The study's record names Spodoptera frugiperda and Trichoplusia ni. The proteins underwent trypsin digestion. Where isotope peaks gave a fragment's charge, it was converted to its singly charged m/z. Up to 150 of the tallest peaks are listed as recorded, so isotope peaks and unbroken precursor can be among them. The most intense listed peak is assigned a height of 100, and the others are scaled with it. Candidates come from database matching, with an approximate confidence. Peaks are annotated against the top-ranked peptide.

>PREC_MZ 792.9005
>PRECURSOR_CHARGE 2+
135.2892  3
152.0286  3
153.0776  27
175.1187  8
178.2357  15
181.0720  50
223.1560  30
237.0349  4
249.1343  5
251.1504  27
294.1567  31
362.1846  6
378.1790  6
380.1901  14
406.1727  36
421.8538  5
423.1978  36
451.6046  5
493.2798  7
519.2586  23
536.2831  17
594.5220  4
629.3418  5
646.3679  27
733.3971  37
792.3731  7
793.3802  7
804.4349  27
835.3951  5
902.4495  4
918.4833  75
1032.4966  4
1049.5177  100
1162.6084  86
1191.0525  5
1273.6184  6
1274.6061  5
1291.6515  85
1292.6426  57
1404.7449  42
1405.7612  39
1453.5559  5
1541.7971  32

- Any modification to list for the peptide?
  Yes, this peptide carries carbamylation on the N-terminus.

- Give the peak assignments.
  175.1187 = y1+ +R | 646.3679 = y6+ | 733.3971 = y7+ +S | 804.4349 = y8+ +A | 918.4833 = y9+ +N | 1049.5177 = y10+ +M | 1162.6084 = y11+ +L | 1291.6515 = y12+ +E | 1404.7449 = y13+ +I | 181.0720 = b1+ +(carb)-H | 294.1567 = b2+ +I | 423.1978 = b3+ +E | 536.2831 = b4+ +L | 362.1846 = y3-NH3+ | 629.3418 = y6-NH3+ | 1032.4966 = y10-NH3+ | 1273.6184 = y12-H2O+ | 1274.6061 = y12-NH3+ | 153.0776 = a1+

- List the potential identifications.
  {"(carb)-HIELMNASPIGGFR": "90%"}

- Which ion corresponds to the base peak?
  m/z 1049.5177: y10+, the last 10 residues (MNASPIGGFR), charge 1+.

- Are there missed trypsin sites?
  It has none.

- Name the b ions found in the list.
  b1, b2, b3 and b4.

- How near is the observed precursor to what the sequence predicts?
  Calc. m/z 792.9012, error -0.9 ppm.